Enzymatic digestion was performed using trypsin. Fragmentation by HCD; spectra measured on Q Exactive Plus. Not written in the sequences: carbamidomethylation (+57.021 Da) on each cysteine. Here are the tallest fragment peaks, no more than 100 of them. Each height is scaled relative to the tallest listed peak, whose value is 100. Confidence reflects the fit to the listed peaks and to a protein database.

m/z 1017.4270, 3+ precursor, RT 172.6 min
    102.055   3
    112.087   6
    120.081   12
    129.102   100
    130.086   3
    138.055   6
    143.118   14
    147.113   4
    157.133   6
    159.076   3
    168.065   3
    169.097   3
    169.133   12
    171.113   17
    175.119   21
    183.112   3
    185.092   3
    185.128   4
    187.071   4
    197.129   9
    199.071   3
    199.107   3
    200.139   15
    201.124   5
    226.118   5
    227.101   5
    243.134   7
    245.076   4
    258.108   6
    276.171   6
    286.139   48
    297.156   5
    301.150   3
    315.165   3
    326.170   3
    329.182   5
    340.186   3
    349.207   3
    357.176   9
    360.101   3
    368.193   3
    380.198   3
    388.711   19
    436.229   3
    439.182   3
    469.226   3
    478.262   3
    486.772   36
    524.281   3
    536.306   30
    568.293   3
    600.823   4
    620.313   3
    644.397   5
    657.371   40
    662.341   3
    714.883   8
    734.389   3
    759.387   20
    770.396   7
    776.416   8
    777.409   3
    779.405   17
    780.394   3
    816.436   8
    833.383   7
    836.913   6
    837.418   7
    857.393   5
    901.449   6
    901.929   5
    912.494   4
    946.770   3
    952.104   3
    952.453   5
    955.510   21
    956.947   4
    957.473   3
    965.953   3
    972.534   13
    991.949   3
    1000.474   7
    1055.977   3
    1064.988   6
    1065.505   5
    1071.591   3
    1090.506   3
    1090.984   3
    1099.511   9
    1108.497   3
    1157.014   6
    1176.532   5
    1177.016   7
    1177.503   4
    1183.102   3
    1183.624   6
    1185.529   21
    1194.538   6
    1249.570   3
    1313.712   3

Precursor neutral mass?
3049.259 Da [(m/z − 1.00728) × 3].

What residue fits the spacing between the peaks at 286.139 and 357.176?
Subtraction gives 71.037, which matches the residue mass of alanine (A) (71.037).

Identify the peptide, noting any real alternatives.
VADAKGDS(+79.97)ES(+79.97)EEDEDLEVPVPSRFNR
Confidence: firm, 99%

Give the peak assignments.
102.055 E immonium
112.087 R-NH3 immonium
120.081 F immonium
143.118 a2
159.076 internal AD-CO
169.133 internal VP-CO
171.113 b2
175.119 y1
185.092 internal PS
187.071 internal AD
197.129 internal VP
200.139 internal AK
243.134 internal LE
245.076 internal ED
258.108 internal ADA
286.139 b3
301.150 internal KGD
315.165 internal DAK
326.170 internal EVP
329.182 a4
340.186 y5++
357.176 b4
360.101 internal DED
380.198 y6-NH3++
388.711 y6++
436.229 y3
478.262 y8-NH3++
486.772 y8++
524.281 b6-H2O
536.306 y9++
600.823 y10++
657.371 y11++
662.341 y5-NH3
714.883 y12++
759.387 y6-NH3
770.396 y13-H2O++
776.416 y6
779.405 y13++
836.913 y14++
837.418 y14++ isotope
901.449 y15++
955.510 y8-NH3
956.947 y16-H2O++
965.953 y16++
972.534 y8
1000.474 y17-H3PO4++
1064.988 y18-H3PO4++
1071.591 y9
1183.624 y10-NH3

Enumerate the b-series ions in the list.
b2, b3 and b4.

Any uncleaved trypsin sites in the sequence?
2 missed, following K5 and R23.

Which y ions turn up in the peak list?
y1, y3, y5, y6, y8, y9, y10, y11, y12, y13, y14, y15 and y16.